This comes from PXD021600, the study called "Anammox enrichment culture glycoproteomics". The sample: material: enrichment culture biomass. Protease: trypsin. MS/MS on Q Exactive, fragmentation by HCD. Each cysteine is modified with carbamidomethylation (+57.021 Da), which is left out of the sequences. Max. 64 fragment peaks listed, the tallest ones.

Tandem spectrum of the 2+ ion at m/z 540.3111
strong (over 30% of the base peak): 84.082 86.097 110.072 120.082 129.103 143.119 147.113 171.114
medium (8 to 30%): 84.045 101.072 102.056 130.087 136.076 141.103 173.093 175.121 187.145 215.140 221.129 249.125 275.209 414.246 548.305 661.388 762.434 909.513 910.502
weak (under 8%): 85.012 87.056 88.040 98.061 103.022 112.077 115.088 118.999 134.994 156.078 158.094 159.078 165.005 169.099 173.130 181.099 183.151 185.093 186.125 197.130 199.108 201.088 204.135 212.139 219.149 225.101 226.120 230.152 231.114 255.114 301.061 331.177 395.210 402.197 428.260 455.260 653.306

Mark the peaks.
- imm K-NH3, 84.08
- imm L/I, 86.10
- imm D, 88.04
- imm F, 120.08
- y1-H2O, 129.10
- y1-NH3, 130.09
- a2, 143.12
- y1, 147.11
- int TG, 159.08
- b2, 171.11
- int TI-CO, 187.15
- int TI-H2O, 197.13
- int TI, 215.14
- int FT-CO, 221.13
- int FT-H2O, 231.11
- int FT, 249.13
- y2, 275.21
- int TGDK, 402.20
- y8(2+), 455.26
- y5, 548.31
- y6, 661.39
- y7, 762.43
- y8, 909.51

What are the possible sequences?
  AVFTITGDKK 99%